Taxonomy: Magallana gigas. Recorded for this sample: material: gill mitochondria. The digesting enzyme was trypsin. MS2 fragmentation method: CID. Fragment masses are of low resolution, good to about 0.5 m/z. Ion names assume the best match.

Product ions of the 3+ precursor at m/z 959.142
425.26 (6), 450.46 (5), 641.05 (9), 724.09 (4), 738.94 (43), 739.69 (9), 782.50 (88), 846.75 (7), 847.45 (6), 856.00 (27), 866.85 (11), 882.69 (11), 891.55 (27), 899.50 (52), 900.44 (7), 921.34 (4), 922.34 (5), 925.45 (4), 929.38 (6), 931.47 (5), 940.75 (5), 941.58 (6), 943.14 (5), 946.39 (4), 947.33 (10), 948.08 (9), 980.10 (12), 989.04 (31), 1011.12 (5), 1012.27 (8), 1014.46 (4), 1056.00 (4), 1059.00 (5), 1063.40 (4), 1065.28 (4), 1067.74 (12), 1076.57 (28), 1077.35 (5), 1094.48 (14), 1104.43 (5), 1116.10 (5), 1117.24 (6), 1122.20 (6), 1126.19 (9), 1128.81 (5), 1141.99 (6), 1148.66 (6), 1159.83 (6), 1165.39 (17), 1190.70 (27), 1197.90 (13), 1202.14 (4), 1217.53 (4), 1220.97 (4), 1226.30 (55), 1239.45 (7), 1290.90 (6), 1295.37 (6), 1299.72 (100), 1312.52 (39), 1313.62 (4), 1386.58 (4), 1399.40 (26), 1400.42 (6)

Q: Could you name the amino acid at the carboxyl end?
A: Lysine, symbol K.

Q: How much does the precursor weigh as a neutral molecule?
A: Mass (neutral) 2874.404 Da, computed as (m/z − 1.00728) × 3.

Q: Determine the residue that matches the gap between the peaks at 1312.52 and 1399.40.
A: The residue mass of serine (S) is 87.03, which matches the gap of 86.88.

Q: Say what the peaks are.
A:
y9 899.50
y12 2+ 641.05
y14 2+ 738.94
y15 2+ 782.50
y16 2+ 856.00
y17 2+ 891.55
y18 2+ 948.08
y20 2+ 1076.57
y21 2+ 1126.19
y22 2+ 1190.70
y23 2+ 1226.30
y24 2+ 1299.72
b3 425.26
b6 724.09
b9 1094.48
b10 1165.39
b11 1312.52
b12 1399.40
b17 2+ 989.04
b17-H2O 2+ 980.10
b15 2+ or y24 3+ 866.85
y10 or y19 2+ 1012.27
y20-H2O 2+ or y20-NH3 2+ 1067.74
y9 iso1 900.44
b11 iso1 1313.62
b12 iso1 1400.42

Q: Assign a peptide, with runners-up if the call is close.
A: NYFAEVEQIAFSPVHMIPGVEASPDK - 0.99